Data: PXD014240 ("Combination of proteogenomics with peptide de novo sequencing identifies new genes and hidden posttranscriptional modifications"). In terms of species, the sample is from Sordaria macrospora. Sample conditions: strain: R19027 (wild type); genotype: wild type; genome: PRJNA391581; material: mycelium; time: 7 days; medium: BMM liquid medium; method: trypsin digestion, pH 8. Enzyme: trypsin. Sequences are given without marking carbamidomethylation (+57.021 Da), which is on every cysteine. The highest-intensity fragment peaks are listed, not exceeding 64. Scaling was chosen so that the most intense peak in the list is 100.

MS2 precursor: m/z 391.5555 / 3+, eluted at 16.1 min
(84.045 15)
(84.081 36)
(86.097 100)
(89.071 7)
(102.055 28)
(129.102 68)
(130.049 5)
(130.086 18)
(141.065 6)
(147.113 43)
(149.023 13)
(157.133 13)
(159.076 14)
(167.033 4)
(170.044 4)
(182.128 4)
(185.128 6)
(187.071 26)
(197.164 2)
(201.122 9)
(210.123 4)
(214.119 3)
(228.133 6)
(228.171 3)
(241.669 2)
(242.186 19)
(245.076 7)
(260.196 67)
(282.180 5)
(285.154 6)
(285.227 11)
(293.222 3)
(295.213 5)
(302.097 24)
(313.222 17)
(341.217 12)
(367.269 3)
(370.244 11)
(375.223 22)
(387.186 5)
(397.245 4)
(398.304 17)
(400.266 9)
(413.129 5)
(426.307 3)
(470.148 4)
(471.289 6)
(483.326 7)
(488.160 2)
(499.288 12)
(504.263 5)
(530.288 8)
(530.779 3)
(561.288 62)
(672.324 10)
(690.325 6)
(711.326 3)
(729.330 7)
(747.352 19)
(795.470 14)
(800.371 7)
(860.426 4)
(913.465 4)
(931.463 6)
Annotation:
147.113	y1
260.196	y2
375.223	y3
504.263	y4
561.288	y5
690.325	y6
747.352	y7
860.426	y8
931.463	y9
530.288	y10 2+
242.186	b2
313.222	b3
426.307	b4
483.326	b5
913.465	b9
129.102	y1-H2O
130.086	y1-NH3
672.324	y6-H2O
729.330	y7-H2O
295.213	b3-H2O
285.227	a3
157.133	internal AI-CO
159.076	internal GE-CO
185.128	internal AI
187.071	internal GE
245.076	internal ED
302.097	internal GED
370.244	internal KAIG
84.045	immonium E-H2O
84.081	immonium K-NH3
86.097	immonium L/I
102.055	immonium E
Likeliest peptide: LKAIGEGEDIK
Confidence in the match: 0.99
Cleavages seen: 10 of 10
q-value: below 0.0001
Organism: Sordaria macrospora
Measured neutral mass: 1171.645 Da
Order not fixed by the main ion series: none